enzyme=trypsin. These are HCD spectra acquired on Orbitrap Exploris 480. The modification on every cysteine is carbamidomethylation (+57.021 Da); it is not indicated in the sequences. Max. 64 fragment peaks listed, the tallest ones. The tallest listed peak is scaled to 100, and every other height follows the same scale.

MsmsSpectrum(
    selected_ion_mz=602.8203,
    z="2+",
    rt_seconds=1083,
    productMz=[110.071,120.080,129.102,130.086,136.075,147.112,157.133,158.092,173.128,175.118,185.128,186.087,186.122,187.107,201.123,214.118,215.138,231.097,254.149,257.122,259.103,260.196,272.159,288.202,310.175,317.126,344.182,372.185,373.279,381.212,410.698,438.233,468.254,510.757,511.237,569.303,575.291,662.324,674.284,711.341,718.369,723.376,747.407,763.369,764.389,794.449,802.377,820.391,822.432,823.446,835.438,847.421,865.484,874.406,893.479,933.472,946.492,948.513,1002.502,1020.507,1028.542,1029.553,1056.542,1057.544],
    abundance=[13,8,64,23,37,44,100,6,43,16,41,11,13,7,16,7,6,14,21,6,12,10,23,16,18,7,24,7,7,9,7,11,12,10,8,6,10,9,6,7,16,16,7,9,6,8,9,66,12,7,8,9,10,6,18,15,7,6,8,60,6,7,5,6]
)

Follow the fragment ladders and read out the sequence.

For precursor m/z 602.8203 and charge 2+: neutral mass 1203.626 Da.

y ladder from the C-terminus, baseline water + proton = 19.018:
y1 147.112: +128.094 = K
y2 310.175: +163.063 = Y
y3 381.212: +71.037 = A
y4 438.233: +57.021 = G
y5 575.291: +137.058 = H
y6 662.324: +87.033 = S
y7 763.369: +101.045 = T
y8 820.391: +57.022 = G
y9 933.472: +113.081 = L/I
y10 1020.507: +87.035 = S
Delta mass, final y ion to intact peptide (MH+): 184.13 = a gap that may be A + L/I (this step gives no order)

b ladder from the N-terminus, baseline proton = 1.007:
b2 185.128: +184.121 = a gap that may be A + L/I (this step gives no order)
b3 272.159: +87.031 = S

So far the sequence reads [gap 184.121]SLGTSHGAYK, with masses in place of the unread parts. L stands for leucine or isoleucine, which have the same mass.

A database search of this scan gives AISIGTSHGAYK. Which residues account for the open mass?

184.121 Da is AI, whose residues add up to 184.121.
The peptide's calculated mass is 1203.625 Da.

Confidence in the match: near certain, 99%
Fragment matches: immonium H 110.071 | y1-H2O+ 129.102 | y1-NH3+ 130.086 | immonium Y 136.075 | y1+ 147.112 | a2+ 157.133 | int IS-CO 173.128 | b2+ 185.128 | int IS 201.123 | b3-H2O+ 254.149 | b3+ 272.159 | y2+ 310.175 | y3+ 381.212 | y8++ 410.698 | y4+ 438.233 | y10++ 510.757 | y5+ 575.291 | y6+ 662.324 | y7+ 763.369 | y8-H2O+ 802.377 | y8+ 820.391 | y9+ 933.472 | y10-H2O+ 1002.502 | y10+ 1020.507